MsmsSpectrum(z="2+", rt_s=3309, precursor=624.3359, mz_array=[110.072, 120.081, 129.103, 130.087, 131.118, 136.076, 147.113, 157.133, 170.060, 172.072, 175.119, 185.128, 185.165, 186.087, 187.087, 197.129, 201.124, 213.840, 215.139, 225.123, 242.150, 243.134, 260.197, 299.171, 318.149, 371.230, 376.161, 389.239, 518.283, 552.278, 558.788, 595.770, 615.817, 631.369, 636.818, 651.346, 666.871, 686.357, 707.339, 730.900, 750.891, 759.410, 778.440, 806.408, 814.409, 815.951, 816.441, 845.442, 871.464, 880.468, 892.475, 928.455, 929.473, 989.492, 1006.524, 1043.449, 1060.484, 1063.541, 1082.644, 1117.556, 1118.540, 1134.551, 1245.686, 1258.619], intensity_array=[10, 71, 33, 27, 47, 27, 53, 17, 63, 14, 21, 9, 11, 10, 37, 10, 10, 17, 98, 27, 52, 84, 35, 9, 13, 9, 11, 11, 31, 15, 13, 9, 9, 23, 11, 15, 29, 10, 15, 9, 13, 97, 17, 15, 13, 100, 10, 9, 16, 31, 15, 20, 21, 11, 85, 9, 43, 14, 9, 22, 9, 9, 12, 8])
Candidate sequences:
#1 LQNNFIEEIK (prob. 0.99)
Mods: none; Intensity explained: 34%; Backbone bonds with an ion: 8 of 9; Source protein: Lumican (lum, Q6IQQ7); Taxon: Danio rerio; Neutral mass: 1246.657 Da
Explained peaks:
m/z 1006.524: y8+
m/z 120.081: imm(F)
m/z 147.113: y1+
m/z 242.150: b2+
m/z 260.197: y2+
m/z 129.103: y1-H2O+
m/z 518.283: y4+
m/z 225.123: b2-NH3+
m/z 130.087: y1-NH3+
m/z 631.369: y5+
m/z 1117.556: y9-NH3+
m/z 778.440: y6+
m/z 892.475: y7+
m/z 558.788: y9-H2O++
m/z 989.492: y8-NH3+
m/z 376.161: int NNF
m/z 389.239: y3+
m/z 615.817: precursor-NH3++
m/z 371.230: y3-H2O+

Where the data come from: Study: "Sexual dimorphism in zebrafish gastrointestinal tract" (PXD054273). The sample analysed here came from Danio rerio. Peptides were produced with trypsin as the protease. Spectra were recorded on Q Exactive HF using HCD fragmentation.